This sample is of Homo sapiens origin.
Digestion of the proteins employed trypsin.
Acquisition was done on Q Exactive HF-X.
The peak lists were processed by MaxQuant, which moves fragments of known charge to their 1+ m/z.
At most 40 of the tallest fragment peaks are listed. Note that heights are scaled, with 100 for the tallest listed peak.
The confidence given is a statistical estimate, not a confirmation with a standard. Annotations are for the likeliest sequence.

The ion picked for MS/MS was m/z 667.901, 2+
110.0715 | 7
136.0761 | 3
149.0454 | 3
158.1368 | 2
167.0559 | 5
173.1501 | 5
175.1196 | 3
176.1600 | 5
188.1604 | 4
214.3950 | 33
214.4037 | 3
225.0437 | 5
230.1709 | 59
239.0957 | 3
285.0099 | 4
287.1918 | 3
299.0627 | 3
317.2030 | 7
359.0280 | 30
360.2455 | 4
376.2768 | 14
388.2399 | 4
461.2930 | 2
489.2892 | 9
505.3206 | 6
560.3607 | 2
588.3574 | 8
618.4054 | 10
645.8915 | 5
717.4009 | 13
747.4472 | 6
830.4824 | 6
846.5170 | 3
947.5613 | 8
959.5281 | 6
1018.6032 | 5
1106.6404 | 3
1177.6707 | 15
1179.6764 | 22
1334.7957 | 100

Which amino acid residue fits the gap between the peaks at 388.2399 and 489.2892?
Here the gap is 101.0493, a match for threonine (T) with its residue mass of 101.0477.

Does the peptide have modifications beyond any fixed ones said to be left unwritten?
Yes, it is modified: a TMT 6/10/11-plex tag on the N-terminus and a TMT 6/10/11-plex tag on K8.

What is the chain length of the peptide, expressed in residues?
It contains 8 residues.

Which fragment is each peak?
  376.28 y1 +K(tmt)
  505.32 y2 +E
  618.41 y3 +L
  747.45 y4 +E
  846.52 y5 +V
  947.56 y6 +T
  1018.60 y7 +A
  317.20 b1 +(tmt)-S
  388.24 b2 +A
  489.29 b3 +T
  588.36 b4 +V
  717.40 b5 +E
  830.48 b6 +L
  959.53 b7 +E
  360.25 a2
  461.29 a3
  560.36 a4
  1334.80 prec
  230.17 cleaved tag

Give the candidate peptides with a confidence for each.
1. (tmt)-SATVELEK(tmt) (confidence 99%)